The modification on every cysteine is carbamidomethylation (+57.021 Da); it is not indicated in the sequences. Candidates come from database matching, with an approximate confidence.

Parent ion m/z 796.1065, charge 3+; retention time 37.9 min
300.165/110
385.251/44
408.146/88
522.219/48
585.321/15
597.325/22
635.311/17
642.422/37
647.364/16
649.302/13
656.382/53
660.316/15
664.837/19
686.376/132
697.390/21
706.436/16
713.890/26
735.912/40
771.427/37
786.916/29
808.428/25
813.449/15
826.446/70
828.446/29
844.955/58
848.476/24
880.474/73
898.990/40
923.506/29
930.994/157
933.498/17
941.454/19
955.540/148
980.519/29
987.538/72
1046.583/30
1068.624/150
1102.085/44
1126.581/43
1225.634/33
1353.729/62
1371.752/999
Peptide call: AIDILTAM[+15.9949]AVPVELTDRDSLVK (90%)
PTMs: oxidation on M8
Calculated mass: 2385.2825 Da
Mass error: +6.3 ppm
Matched intensity: 63%
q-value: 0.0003
Matched peaks: y8 (933.498), y9 (1046.583), y12 (1371.752), y12++ (686.376), y13++ (735.912), y14++ (771.427), y15++ (844.955), y16++ (880.474), y17++ (930.994), y18++ (987.538), y12-H2O (1353.729), y17-CH4SO++ (898.990), y18-CH4SO++ (955.540)

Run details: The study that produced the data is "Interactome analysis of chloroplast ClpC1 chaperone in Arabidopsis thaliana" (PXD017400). Source species: Arabidopsis thaliana. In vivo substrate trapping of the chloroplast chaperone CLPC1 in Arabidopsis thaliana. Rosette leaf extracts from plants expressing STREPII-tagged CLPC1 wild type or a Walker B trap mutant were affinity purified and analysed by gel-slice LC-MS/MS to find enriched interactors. The sample: material: rosette leaf, StrepTactin affinity eluate. Protein cleavage by trypsin. Spectra were acquired on Q Exactive.